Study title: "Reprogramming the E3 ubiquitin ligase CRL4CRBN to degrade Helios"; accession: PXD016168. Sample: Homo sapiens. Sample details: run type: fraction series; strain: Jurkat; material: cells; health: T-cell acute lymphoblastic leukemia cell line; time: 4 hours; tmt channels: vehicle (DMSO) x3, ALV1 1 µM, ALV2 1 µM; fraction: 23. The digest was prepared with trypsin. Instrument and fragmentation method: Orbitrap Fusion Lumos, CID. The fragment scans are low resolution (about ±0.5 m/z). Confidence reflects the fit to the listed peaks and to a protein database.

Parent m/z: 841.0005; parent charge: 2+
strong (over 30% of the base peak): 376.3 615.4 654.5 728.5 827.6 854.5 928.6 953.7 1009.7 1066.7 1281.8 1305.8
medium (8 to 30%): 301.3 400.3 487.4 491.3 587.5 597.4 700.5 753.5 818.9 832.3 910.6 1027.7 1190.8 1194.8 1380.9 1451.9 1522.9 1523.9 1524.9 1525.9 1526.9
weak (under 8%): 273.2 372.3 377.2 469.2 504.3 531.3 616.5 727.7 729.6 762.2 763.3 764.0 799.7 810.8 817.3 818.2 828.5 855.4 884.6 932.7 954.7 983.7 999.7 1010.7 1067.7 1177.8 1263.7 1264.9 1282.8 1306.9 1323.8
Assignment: [TMT6plex]-AVSQIVTVYDK[TMT6plex]
P(correct): 99%
Formula: C71[13C]8H131N15[15N]2O22
Intensity explained: 85%
From protein: E3 ubiquitin-protein ligase BRE1A (RNF20, Q5VTR2)
Residues the ladder does not order: none
Identified fragments: {"y(1)": 376.3, "y(2)": 491.3, "y(3)": 654.5, "y(4)": 753.5, "y(5)": 854.5, "y(6)": 953.7, "y(7)": 1066.7, "y(8)": 1194.8, "y(9)": 1281.8, "y(10)": 1380.9, "b(1)": 301.3, "b(2)": 400.3, "b(3)": 487.4, "b(4)": 615.4, "b(5)": 728.5, "b(6)": 827.6, "b(7)": 928.6, "b(8)": 1027.7, "b(9)": 1190.8, "b(10)": 1305.8, "y(8)-NH3": 1177.8, "y(9)-H2O": 1263.7, "b(4)-H2O": 597.4, "b(7)-H2O": 910.6, "b(8)-H2O": 1009.7, "a(1)": 273.2, "a(2)": 372.3, "a(4)": 587.5, "a(5)": 700.5, "a(6)": 799.7, "a(8)": 999.7, "precursor-H2O 2+": 832.3, "y(1) 13C": 377.2, "b(4) 13C": 616.5, "b(5) 13C": 729.6, "b(6) 13C": 828.5, "y(5) 13C": 855.4, "y(6) 13C": 954.7, "y(7) 13C": 1067.7, "y(9)-H2O 13C": 1264.9, "y(9) 13C": 1282.8, "b(10) 13C": 1306.9}